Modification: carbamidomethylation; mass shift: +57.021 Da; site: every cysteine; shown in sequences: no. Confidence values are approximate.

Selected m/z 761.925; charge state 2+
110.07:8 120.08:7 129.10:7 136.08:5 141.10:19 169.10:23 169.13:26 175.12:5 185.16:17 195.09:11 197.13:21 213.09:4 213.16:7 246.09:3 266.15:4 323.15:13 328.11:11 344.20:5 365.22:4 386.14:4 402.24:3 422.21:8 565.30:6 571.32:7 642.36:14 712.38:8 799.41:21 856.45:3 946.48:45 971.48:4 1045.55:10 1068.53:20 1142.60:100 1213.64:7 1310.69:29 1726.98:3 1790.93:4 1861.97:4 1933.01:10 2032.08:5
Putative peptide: LVPAPVFSFYLNR (0.99)
PTMs: none
Chemical formula: C75H111N17O17
Theoretical neutral mass: 1521.8344 Da
Protein: Peptidase A1 domain-containing protein (NEMVEDRAFT_v1g81470, A7RH56)
Protein positions: 184-196
Protein's organism: Nematostella vectensis
Neutral mass: 1521.835 Da
Labelled peaks: y1 (175.12), y3 (402.24), y4 (565.30), y5 (712.38), y6 (799.41), y7 (946.48), y8 (1045.55), y9 (1142.60), y10 (1213.64), y11 (1310.69), b2 (213.16), a2 (185.16), int. PA-CO (141.10), int. PA (169.10), int. VP-CO (169.13), int. VP (197.13), int. PAP (266.15), int. PVF (344.20), int. VPAP (365.22), F immonium (120.08), Y immonium (136.08)

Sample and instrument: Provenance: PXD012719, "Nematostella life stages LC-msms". The analysed material came from Nematostella vectensis. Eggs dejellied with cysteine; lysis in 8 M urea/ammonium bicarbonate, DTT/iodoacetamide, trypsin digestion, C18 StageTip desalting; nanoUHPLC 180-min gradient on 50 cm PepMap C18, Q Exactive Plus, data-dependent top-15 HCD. Proteins were proteolysed with trypsin. Charge deconvolution was applied to those fragments whose charge was readable.